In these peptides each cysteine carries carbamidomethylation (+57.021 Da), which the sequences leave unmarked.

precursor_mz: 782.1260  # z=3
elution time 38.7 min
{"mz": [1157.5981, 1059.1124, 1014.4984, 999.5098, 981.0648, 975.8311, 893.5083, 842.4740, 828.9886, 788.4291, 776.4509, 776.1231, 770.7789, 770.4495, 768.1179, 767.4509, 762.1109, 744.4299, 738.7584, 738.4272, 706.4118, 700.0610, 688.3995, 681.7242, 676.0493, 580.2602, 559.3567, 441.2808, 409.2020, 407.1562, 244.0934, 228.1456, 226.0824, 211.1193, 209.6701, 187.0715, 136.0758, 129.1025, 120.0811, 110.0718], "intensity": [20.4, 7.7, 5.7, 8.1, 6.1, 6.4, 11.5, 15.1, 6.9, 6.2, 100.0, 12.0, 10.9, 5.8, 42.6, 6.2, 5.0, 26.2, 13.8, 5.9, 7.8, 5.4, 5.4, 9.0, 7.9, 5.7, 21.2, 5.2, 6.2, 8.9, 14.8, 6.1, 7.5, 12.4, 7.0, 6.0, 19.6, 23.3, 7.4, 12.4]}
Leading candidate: ARRGGVKRISGLIYEETRAVL
Probability: 0.90
Bond coverage: 5 of 20; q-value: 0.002; Neutral mass: 2343.356 Da; Cleavage: one end was not made by the enzyme; Order not shown by the fragments: A1-R2, G4-R8, I9-E15, T17-L21
Peak assignments: 776.4509 p-NH3+++, 559.3567 y5, 136.0758 Y immonium, 211.1193 b2-NH3, 776.1231 p-H2O+++, 893.5083 b16++, 706.4118 y19+++, 1059.1124 y19++, 828.9886 b15++, 228.1456 b2, 981.0648 y18++, 688.3995 y6, 441.2808 b8++

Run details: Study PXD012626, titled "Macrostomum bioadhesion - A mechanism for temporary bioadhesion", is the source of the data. Species of origin: Macrostomum lignano. The sample: strain: DV1; material: tail tissue; extract: deglycosylated. Protease for the digest: Lys-N. Peptides were fragmented with HCD and the spectra were recorded on Q Exactive.